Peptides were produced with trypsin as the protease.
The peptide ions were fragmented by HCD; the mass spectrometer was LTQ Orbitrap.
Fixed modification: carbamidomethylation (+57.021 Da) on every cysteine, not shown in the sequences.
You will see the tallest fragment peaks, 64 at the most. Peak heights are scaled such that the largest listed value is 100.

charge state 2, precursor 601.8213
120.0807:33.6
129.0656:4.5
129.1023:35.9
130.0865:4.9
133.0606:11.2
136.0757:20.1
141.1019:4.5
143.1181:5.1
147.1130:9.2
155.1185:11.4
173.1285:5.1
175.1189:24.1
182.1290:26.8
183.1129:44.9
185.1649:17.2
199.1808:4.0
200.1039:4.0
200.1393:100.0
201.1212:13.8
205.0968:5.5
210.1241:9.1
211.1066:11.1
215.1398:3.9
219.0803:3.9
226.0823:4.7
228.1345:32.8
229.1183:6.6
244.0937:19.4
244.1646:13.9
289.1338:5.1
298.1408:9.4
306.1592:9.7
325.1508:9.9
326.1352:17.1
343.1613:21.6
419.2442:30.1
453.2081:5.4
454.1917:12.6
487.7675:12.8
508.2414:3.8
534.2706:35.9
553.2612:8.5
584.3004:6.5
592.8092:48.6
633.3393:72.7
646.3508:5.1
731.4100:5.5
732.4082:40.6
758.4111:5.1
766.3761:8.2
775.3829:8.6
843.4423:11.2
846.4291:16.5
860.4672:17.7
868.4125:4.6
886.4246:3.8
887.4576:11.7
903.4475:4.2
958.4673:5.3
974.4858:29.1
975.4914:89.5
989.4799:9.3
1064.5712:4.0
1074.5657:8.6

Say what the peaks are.
y1 (175.1189), y2 (306.1592), y3 (419.2442), y4 (534.2706), y5 (633.3393), y6 (732.4082), y7 (860.4672), y8 (975.4914), y9 (1074.5657), b2 (228.1345), b3 (343.1613), y2-NH3 (289.1338), y7-NH3 (843.4423), y8-NH3 (958.4673), b2-H2O (210.1241), b2-NH3 (211.1066), b3-H2O (325.1508), b3-NH3 (326.1352), b4-H2O (453.2081), b4-NH3 (454.1917), b5-NH3 (553.2612), b7-H2O (766.3761), a2 (200.1393), precursor-H2O++ (592.8092), DI internal (229.1183), DQ internal (244.0937)

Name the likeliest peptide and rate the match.
QVDQVVDIMR, good, 90%

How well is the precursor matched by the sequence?
Against the calculated m/z of 601.8135, the error is +12.9 ppm.

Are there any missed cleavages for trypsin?
Zero.